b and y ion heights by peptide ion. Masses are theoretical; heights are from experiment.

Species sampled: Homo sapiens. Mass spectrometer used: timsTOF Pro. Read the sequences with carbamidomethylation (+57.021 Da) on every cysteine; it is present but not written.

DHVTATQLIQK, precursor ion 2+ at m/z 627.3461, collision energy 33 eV
253.093	55	b2
352.162	97	b3
388.255	13	y3
524.246	25	b5
625.294	100	b6
730.446	32	y6
753.353	28	b7
801.483	32	y7
866.437	5	b8
902.531	26	y8
979.521	27	b9
1001.599	61	y9

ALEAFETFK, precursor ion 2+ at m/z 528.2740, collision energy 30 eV
294.181	54	y2
314.171	45	b3
385.208	44	b4
395.229	51	y3
524.271	93	y4
671.340	64	y5
742.377	81	y6
762.367	26	b7
871.420	100	y7
984.504	34	y8

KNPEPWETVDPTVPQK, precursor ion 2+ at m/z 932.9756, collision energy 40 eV
340.198	39	b3
372.224	100	y3
469.241	22	b4
471.293	48	y4
669.393	52	y6
784.420	50	y7
881.415	23	b7
982.463	4	b8
984.536	31	y9
1081.531	18	b9
1196.558	46	b10
1396.711	25	y12
1493.727	49	b13

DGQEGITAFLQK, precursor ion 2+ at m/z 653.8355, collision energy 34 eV
275.171	68	y2
301.114	47	b3
430.157	61	b4
535.324	33	y4
600.262	62	b6
606.361	56	y5
701.310	42	b7
707.409	100	y6
772.347	15	b8
820.493	52	y7
877.514	66	y8
1006.557	49	y9

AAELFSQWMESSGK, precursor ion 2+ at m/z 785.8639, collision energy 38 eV
272.124	40	b3
291.166	51	y3
378.198	45	y4
385.208	37	b4
507.241	38	y5
532.277	37	b5
619.309	67	b6
638.281	48	y6
747.367	48	b7
824.361	56	y7
933.446	42	b8
952.419	60	y8
1039.451	100	y9
1186.520	21	y10
1280.562	74	b11
1299.604	46	y11
1428.646	12	y12

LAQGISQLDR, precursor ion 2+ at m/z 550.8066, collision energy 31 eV
403.230	20	y3
531.289	24	y4
618.321	64	y5
698.383	15	b7
731.405	46	y6
788.426	100	y7
916.485	51	y8
987.522	17	y9

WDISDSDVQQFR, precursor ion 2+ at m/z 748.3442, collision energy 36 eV
302.114	52	b2
322.187	48	y2
415.198	21	b3
450.246	45	y3
502.230	30	b4
578.305	84	y4
617.257	15	b5
677.373	66	y5
792.400	31	y6
819.316	34	b7
879.432	83	y7
918.384	21	b8
994.459	90	y8
1046.443	14	b9
1081.491	100	y9
1174.501	14	b10
1194.575	60	y10
1309.602	14	y11